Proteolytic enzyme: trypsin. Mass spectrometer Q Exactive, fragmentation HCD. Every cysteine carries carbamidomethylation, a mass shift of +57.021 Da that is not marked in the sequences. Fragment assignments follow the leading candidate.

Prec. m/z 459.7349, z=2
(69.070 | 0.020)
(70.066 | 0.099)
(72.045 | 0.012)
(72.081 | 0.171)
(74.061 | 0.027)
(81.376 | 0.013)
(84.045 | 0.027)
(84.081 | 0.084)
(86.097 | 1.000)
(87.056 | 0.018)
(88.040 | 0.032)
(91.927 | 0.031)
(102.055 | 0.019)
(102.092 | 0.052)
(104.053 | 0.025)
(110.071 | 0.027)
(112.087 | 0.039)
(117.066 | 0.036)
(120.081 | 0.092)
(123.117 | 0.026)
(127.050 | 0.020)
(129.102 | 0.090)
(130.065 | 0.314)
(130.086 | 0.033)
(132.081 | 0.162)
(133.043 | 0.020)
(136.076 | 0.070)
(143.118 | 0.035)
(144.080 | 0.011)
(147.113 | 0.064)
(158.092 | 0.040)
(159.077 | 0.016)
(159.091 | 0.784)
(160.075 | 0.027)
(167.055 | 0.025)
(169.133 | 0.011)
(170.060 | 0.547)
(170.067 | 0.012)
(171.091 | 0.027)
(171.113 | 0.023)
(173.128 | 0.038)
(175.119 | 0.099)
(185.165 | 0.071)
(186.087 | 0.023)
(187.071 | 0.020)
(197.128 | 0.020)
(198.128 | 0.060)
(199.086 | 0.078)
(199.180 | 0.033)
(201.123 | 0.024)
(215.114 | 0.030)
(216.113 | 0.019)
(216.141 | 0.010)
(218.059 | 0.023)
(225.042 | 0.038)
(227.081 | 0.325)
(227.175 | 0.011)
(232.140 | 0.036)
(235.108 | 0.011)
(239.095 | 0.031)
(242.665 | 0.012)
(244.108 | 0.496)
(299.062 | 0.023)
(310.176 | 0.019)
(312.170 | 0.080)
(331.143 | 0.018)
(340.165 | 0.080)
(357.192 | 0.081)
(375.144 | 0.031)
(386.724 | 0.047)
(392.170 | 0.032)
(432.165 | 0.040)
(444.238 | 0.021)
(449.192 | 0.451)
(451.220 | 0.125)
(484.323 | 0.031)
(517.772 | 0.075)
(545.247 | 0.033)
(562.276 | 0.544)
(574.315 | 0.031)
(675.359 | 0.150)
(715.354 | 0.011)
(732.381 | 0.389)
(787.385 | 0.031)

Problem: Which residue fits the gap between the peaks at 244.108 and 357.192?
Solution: Here the gap is 113.084, a match for leucine or isoleucine (L/I) with its residue mass of 113.084.

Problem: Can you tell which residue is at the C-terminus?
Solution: R = arginine.

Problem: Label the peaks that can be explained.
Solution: 175.119 y1 +R | 232.140 y2 +G | 392.170 y3 +C | 449.192 y4 +G | 562.276 y5 +L | 675.359 y6 +I | 732.381 y7 +G | 244.108 b2 +WG | 357.192 b3 +I | 158.092 y1-NH3 | 215.114 y2-NH3 | 375.144 y3-NH3 | 432.165 y4-NH3 | 545.247 y5-NH3 | 715.354 y7-NH3 | 216.113 a2 | 451.220 precursor-NH3++ | 143.118 GI-CO internal | 171.113 GI internal | 199.180 IL-CO internal | 218.059 GC internal | 227.175 IL internal | 331.143 LGC internal | 86.097 L/I immonium | 112.087 R-NH3 immonium | 133.043 C(cam) immonium | 159.091 W immonium

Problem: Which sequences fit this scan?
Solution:
  WGILGCGR, firm

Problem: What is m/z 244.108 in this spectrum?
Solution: The peak at m/z 244.108 is b2: the first 2 residues (WG), charge 1+.

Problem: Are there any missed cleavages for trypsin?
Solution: No.